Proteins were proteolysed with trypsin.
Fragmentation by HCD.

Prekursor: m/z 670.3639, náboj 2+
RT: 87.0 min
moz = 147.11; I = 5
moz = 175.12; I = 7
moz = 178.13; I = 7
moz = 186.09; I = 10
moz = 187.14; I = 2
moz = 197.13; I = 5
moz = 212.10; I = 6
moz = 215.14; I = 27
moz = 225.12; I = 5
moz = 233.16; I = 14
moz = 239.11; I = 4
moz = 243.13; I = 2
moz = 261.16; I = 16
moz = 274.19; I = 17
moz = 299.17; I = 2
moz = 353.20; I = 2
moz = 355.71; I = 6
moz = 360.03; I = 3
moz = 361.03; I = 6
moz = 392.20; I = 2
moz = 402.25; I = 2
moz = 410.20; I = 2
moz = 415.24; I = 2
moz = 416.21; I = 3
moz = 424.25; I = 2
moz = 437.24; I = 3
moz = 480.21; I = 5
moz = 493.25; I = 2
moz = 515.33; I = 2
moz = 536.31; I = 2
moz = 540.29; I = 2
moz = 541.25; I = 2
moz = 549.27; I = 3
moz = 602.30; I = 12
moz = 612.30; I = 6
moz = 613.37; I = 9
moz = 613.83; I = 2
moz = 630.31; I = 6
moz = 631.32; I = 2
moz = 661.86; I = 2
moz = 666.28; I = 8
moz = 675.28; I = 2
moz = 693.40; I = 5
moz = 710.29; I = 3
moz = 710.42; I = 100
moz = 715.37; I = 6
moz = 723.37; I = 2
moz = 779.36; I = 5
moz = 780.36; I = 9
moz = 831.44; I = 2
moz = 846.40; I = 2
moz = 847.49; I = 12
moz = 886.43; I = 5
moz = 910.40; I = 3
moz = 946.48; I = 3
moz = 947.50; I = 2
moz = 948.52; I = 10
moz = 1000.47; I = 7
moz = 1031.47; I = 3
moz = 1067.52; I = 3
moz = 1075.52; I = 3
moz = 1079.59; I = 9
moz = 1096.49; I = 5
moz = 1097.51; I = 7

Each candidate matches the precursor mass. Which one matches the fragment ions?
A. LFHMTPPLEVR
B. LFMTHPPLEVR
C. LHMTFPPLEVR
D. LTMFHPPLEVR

Best fit: B

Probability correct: 99%
Peak assignments:
m/z 175.12: y1
m/z 215.14: int LE-CO
m/z 225.12: int LE-H2O
m/z 233.16: a2
m/z 239.11: int TH
m/z 243.13: int LE
m/z 261.16: b2
m/z 274.19: y2
m/z 355.71: y6^2
m/z 392.20: b3
m/z 415.24: y7-H2O^2
m/z 424.25: y7^2
m/z 437.24: int PPLE
m/z 493.25: b4
m/z 536.31: int PPLEV
m/z 540.29: y9^2
m/z 612.30: b5-H2O
m/z 613.37: y5
m/z 613.83: y10^2
m/z 630.31: b5
m/z 661.86: p-NH3^2
m/z 693.40: y6-NH3
m/z 710.42: y6
m/z 847.49: y7
m/z 948.52: y8
m/z 1079.59: y9